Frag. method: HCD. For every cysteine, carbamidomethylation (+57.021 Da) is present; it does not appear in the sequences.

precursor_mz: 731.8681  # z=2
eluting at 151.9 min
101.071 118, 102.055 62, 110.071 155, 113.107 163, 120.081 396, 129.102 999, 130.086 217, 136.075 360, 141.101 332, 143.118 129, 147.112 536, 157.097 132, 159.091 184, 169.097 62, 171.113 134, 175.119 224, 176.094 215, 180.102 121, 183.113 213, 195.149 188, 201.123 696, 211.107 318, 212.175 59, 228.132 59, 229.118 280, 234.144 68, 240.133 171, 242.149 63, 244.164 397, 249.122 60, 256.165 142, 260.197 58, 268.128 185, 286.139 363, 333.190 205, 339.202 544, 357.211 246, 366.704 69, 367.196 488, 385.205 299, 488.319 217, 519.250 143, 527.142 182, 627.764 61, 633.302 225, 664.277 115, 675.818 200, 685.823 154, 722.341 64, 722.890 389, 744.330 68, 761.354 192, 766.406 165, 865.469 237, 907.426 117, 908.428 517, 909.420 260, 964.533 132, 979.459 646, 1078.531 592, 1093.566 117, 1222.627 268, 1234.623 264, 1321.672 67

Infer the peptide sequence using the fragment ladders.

A neutral mass of 1461.722 Da follows from the precursor at m/z 731.8681 with charge 2+.

y-ion ladder, read starting at the C-terminus, from H2O plus a proton (19.018):
y1 147.112: +128.094 = K
y2 333.190: +186.078 = W
y 519.250: +186.060 = possibly W, or A + D, or E + G (order not shown)
y 633.302: +114.052 = N
y 761.354: +128.052 = Q
y 908.428: +147.074 = F
y 979.459: +71.031 = A
y 1078.531: +99.072 = V
y 1234.623: +156.092 = possibly R, or G + V (order not shown)
End of the y ladder to MH+: 228.11 = possibly D + L/I, or E + V, or M + P (order not shown)

b-ion ladder, read starting at the N-terminus, from a single proton (1.007):
b2 229.118: +228.111 = possibly D + L/I, or E + V, or M + P (order not shown)
b3 286.139: +57.021 = G
b4 385.205: +99.066 = V

Sequence with mass gaps: {228.111}GVVAFQN{186.060}WK.

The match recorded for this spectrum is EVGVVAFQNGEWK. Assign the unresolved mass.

EV accounts for the 228.111 gap (calc. 228.111).
GE accounts for the 186.060 gap (calc. 186.064).
Whole peptide: calculated 1461.725 Da, measured 1461.722.

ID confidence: high
Fragment annotation:
129.102,y1-H2O
201.123,a2
979.459,y8
1078.531,y9
147.112,y1
908.428,y7
367.196,b4-H2O
120.081,imm. F
286.139,b3
211.107,b2-H2O
385.205,b4
229.118,b2
1234.623,y11
357.211,a4
633.302,y5
130.086,y1-NH3
333.190,y2
761.354,y6
268.128,b3-H2O
159.091,imm. W
519.250,y4
256.165,int VGV
171.113,int VA
157.097,int VG
143.118,int VA-CO
101.071,imm. Q
744.330,y6-NH3
102.055,a1